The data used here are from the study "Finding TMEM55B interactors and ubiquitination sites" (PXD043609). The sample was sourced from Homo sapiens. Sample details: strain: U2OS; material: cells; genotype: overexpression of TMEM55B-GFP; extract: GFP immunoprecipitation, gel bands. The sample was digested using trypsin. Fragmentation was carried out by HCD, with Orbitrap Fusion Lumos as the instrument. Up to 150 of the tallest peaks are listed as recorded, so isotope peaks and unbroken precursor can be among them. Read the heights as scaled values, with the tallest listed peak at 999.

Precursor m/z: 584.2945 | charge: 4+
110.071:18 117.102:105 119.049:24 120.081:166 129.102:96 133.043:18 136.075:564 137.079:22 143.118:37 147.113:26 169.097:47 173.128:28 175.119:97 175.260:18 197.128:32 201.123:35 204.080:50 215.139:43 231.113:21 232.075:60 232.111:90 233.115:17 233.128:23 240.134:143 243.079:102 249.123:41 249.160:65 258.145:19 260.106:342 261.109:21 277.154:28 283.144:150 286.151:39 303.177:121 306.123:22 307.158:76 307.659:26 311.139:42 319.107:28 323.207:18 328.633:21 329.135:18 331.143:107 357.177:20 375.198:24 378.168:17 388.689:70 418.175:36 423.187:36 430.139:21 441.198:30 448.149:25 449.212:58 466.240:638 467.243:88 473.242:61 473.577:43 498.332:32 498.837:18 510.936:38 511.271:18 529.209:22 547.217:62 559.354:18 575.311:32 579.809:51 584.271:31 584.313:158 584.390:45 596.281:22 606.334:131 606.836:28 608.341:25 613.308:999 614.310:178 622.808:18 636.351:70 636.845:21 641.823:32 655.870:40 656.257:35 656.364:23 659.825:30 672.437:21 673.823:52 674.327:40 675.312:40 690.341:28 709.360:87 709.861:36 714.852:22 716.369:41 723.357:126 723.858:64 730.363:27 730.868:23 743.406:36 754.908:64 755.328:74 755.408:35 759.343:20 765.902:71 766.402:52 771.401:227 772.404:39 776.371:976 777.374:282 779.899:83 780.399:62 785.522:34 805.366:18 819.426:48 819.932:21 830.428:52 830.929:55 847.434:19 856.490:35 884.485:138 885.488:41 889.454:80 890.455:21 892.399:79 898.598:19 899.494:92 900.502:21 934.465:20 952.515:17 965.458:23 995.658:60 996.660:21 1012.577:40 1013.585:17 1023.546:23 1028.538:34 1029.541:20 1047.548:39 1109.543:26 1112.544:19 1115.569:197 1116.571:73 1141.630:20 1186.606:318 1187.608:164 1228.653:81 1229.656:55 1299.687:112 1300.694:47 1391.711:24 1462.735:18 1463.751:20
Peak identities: y1 175.119 | y2 303.177 | y3 466.240 | y4 613.308 | y4^2+ 307.158 | y5 776.371 | y5^2+ 388.689 | y6 889.454 | y8 1109.543 | y13^2+ 830.428 | b2 260.106 | b3 331.143 | b4 418.175 | b5 547.217 | b6 675.312 | b10 1112.544 | b12^2+ 641.823 | b13^2+ 723.357 | b14^2+ 779.899 | y2-17 286.151 | y3-17 449.212 | y4-17 596.281 | y5-17 759.343 | b5-18 529.209 | b7-17^2+ 378.168 | a2 232.111 | C(cam)A-28 internal 204.080 | C(cam)A internal 232.075 | EK-18 internal 240.134 | YI-28 internal 249.160 | EK internal 258.145 | YI internal 277.154 | YF-28 internal 283.144 | YF internal 311.139 | C(cam)AS internal 319.107 | KPP internal 323.207 | C(cam)ASE internal 448.149 | PPKDLG internal 608.341 | imm F 120.081 | imm C(cam) 133.043 | imm Y 136.075 | imm Y iso1 137.079 | a2 iso1 233.115 | b2 iso1 261.109 | y4^2+ iso1 307.659 | y3 iso1 467.243 | y4 iso1 614.310 | b13^2+ iso1 723.858 | y5 iso1 777.374 | b14^2+ iso1 780.399 | y13^2+ iso1 830.929 | y6 iso1 890.455
Proposed peptide: VC(cam)ASEKPPKDLGYIYFYQR
Estimated probability: 0.99
Modifications: carbamidomethylation on C2
Chemical formula: C108H160N26O30S
Monoisotopic mass: 2333.1514 Da
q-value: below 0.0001
Observed mass: 2333.149 Da